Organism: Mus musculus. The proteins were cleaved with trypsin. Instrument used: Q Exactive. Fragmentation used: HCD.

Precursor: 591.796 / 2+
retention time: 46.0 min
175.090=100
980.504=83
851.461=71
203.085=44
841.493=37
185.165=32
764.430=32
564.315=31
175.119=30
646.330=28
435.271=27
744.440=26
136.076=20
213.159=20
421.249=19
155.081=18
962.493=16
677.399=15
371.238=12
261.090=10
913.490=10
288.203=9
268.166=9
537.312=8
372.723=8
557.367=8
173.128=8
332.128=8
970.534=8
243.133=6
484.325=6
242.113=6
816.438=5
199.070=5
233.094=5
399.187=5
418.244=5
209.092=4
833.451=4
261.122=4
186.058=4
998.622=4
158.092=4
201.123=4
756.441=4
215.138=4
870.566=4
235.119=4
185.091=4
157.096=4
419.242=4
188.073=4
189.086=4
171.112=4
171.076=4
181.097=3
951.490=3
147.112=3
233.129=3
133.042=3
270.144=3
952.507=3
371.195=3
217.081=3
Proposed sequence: AMESSLEFLR
Conf.: high, 99%
Mods: none
Formula: C51H83N13O17S
Protein match: Retinoid-inducible serine carboxypeptidase (Scpep1, Q920A5)
Protein positions: 281-290
Precursor neutral mass: 1181.577 Da
Order taken from the database: A1-M2
Peak annotations: y1 (175.12) | y2 (288.20) | y3 (435.27) | y4 (564.32) | y5 (677.40) | y6 (764.43) | y7 (851.46) | y8 (980.50) | b2 (203.09) | b3 (332.13) | y1-NH3 (158.09) | y3-NH3 (418.24) | y7-H2O (833.45) | y8-H2O (962.49) | a2 (175.09) | int. SL-CO (173.13) | int. ES-CO (189.09) | int. ES-H2O (199.07) | int. SL (201.12) | int. LE-CO (215.14) | int. ES (217.08) | int. ME-CO (233.09) | int. LE (243.13) | int. ME (261.09)